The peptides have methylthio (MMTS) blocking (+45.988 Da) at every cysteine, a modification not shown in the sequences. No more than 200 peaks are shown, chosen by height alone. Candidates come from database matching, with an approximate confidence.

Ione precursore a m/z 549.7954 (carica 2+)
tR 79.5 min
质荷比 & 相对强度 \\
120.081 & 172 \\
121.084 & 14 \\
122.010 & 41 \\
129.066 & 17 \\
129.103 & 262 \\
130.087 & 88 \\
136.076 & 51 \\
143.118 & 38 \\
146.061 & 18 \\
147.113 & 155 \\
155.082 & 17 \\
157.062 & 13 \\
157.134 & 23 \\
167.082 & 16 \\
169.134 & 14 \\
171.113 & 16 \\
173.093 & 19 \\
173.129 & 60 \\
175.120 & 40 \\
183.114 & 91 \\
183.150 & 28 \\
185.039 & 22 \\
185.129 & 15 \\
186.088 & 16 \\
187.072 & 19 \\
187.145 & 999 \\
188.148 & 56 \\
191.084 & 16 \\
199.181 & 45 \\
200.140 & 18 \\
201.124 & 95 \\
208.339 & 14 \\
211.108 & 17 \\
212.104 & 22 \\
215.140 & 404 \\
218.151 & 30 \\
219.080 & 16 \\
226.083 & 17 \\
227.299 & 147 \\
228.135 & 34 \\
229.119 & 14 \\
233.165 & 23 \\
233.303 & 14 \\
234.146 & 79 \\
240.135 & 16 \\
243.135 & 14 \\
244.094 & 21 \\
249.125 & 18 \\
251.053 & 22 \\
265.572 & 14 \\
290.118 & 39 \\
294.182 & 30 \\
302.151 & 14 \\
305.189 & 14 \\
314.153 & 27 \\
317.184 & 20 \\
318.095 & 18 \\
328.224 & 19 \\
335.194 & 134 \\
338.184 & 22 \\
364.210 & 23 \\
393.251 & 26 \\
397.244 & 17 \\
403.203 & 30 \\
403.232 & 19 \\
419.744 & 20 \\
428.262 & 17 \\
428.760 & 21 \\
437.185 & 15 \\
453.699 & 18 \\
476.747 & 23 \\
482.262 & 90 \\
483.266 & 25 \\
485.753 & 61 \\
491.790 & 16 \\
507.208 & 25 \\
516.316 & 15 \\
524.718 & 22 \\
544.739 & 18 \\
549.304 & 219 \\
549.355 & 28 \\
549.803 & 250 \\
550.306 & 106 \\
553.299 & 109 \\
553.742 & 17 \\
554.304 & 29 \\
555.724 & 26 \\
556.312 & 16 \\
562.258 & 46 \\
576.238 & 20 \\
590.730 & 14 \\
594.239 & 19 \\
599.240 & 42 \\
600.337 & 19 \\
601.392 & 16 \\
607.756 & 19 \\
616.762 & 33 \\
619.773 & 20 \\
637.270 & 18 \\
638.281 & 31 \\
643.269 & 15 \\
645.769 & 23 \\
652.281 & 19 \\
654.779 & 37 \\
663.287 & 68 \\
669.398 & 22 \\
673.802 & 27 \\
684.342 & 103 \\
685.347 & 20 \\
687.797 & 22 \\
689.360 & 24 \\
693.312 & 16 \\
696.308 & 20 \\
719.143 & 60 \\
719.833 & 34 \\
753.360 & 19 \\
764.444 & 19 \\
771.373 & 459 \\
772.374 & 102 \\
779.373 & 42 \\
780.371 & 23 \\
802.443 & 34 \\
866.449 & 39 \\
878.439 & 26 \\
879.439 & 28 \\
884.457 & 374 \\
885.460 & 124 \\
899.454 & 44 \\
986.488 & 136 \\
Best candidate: TLISMAFTSK, very high, 99%
Calculated mass: 1097.5791 Da
Error: -2.6 ppm
Matched intensity: 63%
Cleavages seen: 8 of 9
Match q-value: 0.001
Measured neutral mass: 1097.576 Da
Specificity: one end was not made by the enzyme
Order not fixed by the main ion series: T1-L2
Labelled peaks: y1 (147.113), y2 (234.146), y3 (335.194), y4 (482.262), y5 (553.299), y6 (684.342), y7 (771.373), y8 (884.457), b2 (215.140), b3 (328.224), y1-H2O (129.103), y1-NH3 (130.087), y3-H2O (317.184), y7-H2O (753.360), y8-H2O (866.449), b4-H2O (397.244), a2 (187.145), parent++ (549.803), int. IS-CO (173.129), int. IS-H2O (183.114), int. SM-CO (191.084), int. IS (201.124), int. SM (219.080), int. FT (249.125), int. SMA (290.118), int. ISMA (403.203), int. SMAF (437.185), Imm-F (120.081), Imm-F 13C (121.084), a2 13C (188.148), y4 13C (483.266), parent++ 13C (550.306), y5 13C (554.304), y6 13C (685.347), y7 13C (772.374), y8 13C (885.460)

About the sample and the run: Sample organism: Arabidopsis thaliana. The protease here was trypsin. Instrument: Orbitrap Exploris 480; fragmentation: HCD.